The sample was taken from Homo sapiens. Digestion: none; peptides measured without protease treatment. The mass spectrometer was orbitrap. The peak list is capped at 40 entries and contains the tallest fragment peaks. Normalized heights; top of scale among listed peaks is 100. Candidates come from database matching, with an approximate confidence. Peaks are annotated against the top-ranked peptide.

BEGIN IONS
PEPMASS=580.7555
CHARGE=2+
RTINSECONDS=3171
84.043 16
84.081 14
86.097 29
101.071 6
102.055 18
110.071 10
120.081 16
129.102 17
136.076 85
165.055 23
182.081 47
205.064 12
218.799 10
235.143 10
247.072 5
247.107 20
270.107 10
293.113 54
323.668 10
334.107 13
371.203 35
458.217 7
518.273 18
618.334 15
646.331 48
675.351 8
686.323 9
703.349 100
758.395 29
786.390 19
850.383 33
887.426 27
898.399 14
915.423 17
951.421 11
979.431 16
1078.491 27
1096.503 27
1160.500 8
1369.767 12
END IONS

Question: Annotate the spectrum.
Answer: 182.081 is y1 +Y, 371.203 is b3 +RVD, 518.273 is b4 +F, 646.331 is b5 +Q, 323.668 is b5^2+, 703.349 is b6 +G, 850.383 is b7 +M(ox), 979.431 is b8 +E, 293.113 is y2-18, 686.323 is b6-17, 786.390 is b7-64, 618.334 is a5, 675.351 is a6, 1160.500 is prec, 205.064 is GM(ox) internal, 334.107 is GM(ox)E internal, 84.043 is Imm-E-18, 101.071 is Imm-Q, 102.055 is Imm-E, 120.081 is Imm-F, 136.076 is Imm-Y

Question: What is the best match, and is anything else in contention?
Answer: RVDFQGM(ox)EY
ID confidence: 99%

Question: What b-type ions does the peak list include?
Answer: b3, b4, b5, b6, b7 and b8.

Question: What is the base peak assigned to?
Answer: The peak at m/z 703.349 belongs to b6, i.e. the first 6 residues (RVDFQG), charge 1+.

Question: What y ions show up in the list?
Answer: y1.

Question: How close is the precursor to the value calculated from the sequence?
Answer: Calculated m/z 580.7557 implies an error of -0.3 ppm.